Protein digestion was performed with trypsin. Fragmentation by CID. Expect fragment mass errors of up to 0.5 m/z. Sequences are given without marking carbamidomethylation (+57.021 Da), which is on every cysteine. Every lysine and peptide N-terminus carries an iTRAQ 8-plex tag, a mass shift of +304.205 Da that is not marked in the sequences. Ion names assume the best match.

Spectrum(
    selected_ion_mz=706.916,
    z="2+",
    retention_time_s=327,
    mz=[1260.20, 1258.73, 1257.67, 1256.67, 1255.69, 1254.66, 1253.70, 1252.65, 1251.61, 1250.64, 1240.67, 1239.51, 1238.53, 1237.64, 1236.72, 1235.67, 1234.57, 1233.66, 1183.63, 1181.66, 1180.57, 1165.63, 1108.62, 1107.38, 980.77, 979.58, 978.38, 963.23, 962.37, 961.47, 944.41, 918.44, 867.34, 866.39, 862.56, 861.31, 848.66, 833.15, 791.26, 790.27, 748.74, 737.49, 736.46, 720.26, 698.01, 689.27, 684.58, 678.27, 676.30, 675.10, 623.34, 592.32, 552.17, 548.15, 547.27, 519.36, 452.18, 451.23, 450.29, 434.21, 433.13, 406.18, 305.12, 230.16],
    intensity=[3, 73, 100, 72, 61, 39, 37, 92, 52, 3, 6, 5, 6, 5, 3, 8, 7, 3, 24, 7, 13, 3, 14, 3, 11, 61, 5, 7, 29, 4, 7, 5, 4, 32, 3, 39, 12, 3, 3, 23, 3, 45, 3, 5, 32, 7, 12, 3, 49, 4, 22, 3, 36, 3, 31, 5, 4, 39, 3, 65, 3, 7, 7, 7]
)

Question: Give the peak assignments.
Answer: 451.23: y1 | 552.17: y2 | 623.34: y3 | 737.49: y4 | 866.39: y5 | 979.58: y6 | 434.21: b1 | 547.27: b2 | 676.30: b3 | 790.27: b4 | 861.31: b5 | 962.37: b6 | 720.26: y4-NH3 | 961.47: y6-H2O | 944.41: b6-H2O | 406.18: a1 | 519.36: a2 | 698.01: prec-H2O(2+) | 452.18: y1+i | 548.15: b2+i | 791.26: b4+i | 867.34: y5+i | 963.23: b6+i | 980.77: y6+i

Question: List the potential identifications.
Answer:
* EIENATK | 99%

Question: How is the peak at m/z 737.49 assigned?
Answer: For m/z 737.49, the assignment is y4: the last 4 residues (NATK), charge 1+.

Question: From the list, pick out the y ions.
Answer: y1, y2, y3, y4, y5 and y6.

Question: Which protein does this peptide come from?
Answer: Small ribosomal subunit protein eS1B (RPS1B, P23248), residues 196 to 202 (not unique: other genes encoding it, 1).

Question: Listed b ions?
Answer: b1, b2, b3, b4, b5 and b6.